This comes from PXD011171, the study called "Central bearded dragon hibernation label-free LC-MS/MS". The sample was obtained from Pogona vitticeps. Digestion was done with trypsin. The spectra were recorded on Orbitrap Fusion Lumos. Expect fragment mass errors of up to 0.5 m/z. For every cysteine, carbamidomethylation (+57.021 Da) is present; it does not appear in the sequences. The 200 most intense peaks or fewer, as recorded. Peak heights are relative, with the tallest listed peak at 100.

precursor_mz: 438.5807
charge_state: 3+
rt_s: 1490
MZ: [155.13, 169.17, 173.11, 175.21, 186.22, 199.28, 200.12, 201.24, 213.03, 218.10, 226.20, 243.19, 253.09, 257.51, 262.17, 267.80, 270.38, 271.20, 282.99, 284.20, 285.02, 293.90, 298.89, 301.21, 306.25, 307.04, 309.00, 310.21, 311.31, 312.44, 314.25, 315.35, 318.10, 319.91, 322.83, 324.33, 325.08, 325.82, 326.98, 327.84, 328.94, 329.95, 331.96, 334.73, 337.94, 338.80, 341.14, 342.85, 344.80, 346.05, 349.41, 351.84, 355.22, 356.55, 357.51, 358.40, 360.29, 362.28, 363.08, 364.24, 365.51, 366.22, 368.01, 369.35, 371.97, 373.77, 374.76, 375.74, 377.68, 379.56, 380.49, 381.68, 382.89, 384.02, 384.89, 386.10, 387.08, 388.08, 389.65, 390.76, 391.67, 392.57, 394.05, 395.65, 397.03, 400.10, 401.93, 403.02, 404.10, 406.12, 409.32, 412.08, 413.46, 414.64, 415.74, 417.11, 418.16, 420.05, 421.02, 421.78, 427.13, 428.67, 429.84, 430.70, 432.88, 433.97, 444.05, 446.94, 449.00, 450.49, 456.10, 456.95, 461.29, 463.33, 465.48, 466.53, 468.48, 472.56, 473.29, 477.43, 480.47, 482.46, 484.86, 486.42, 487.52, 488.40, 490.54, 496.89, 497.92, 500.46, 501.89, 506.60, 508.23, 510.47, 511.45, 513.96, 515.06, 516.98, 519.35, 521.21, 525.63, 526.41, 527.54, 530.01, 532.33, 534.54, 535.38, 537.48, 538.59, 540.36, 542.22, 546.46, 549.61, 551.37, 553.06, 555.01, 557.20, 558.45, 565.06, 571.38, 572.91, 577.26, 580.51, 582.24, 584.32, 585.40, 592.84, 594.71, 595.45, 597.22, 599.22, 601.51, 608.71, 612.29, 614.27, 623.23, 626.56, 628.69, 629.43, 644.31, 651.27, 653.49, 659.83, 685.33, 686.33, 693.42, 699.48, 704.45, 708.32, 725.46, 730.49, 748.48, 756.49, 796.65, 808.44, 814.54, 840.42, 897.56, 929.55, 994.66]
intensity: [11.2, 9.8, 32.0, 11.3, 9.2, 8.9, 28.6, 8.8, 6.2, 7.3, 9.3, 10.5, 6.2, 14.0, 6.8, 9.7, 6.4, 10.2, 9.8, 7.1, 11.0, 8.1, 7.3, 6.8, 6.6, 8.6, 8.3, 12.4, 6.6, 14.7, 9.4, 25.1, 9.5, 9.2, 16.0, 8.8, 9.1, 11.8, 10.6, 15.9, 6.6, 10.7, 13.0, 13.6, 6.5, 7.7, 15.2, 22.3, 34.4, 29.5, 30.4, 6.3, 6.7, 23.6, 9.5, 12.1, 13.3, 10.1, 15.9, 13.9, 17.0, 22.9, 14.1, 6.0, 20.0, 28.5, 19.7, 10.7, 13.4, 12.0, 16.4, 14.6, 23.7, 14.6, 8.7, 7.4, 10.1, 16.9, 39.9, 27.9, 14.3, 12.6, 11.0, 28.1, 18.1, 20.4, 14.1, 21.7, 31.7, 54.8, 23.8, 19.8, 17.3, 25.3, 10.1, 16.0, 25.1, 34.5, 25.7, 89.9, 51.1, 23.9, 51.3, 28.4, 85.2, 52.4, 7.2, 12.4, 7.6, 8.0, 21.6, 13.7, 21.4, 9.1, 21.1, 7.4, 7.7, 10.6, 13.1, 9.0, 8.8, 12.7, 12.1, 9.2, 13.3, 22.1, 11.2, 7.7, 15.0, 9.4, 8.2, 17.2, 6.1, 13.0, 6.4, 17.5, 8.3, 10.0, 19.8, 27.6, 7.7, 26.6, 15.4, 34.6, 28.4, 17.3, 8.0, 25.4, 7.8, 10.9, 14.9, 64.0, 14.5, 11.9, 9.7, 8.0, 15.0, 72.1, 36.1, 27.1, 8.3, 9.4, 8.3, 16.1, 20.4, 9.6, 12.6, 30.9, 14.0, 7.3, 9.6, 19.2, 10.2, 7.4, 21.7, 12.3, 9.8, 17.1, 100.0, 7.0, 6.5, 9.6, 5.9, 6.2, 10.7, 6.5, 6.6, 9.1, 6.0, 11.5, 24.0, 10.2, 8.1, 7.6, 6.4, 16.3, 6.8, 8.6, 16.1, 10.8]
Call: GKAQAQTPATKGR (99%)
Formula: C54H96N20O18 | Intensity explained: 16% | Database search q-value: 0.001 | Protein match: Tau-tubulin kinase 1 isoform X1 (TTBK1, A0ABM5FIQ2) | Residues: 1309-1321 | Neutral mass: 1312.720 Da
Assignments: 175.21 [y1], 315.35 [y6^2], 360.29 [y3], 427.13 [b9^2], 429.84 [y8^2], 432.88 [precursor-H2O^3], 461.29 [y4], 465.48 [y9^2], 532.33 [y5], 565.06 [y11^2], 584.32 [b6], 585.40 [b6 M+1], 629.43 [y6], 685.33 [b7], 730.49 [y7], 929.55 [y9]